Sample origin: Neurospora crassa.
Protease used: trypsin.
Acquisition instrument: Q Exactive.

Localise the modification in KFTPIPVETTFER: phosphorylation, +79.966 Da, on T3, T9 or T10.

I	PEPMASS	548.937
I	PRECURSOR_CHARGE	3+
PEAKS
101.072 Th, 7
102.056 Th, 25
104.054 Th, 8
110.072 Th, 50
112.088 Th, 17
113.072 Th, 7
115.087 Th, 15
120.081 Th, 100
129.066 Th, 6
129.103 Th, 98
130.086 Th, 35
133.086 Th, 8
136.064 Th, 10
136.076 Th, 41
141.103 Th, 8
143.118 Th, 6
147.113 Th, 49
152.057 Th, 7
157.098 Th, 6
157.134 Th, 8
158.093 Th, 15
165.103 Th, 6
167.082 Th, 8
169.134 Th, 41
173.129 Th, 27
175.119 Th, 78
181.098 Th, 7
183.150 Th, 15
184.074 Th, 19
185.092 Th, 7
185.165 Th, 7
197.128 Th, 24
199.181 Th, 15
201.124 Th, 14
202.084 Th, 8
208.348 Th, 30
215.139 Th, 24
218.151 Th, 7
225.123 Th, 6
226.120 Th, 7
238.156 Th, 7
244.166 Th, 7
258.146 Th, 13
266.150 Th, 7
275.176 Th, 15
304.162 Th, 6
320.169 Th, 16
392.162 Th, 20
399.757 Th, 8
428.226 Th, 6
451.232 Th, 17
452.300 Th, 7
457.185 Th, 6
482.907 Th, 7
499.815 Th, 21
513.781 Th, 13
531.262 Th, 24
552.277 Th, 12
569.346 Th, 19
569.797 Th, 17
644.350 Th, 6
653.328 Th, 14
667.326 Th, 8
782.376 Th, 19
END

For y5+ at 653.328, b5+ at 667.326 and y6+ at 782.376, T3 gives a match and placement on T9 gives none. For y4+ at 552.277, y5+ at 653.328 and y6+ at 782.376, T3 gives a match and placement on T10 gives none. The answer is T3, corresponding to KFT(ph)PIPVETTFER.

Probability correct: 0.99
Identified fragments:
120.08	F immonium
175.12	y1+
102.06	E immonium
392.16	internal T(ph)PI
782.38	y6+
569.35	b5-H3PO4+
451.23	y3+
112.09	R-NH3 immonium
158.09	y1-NH3+
653.33	y5+
552.28	y4+
667.33	b5+
226.12	y3++
457.19	b3+
304.16	y2+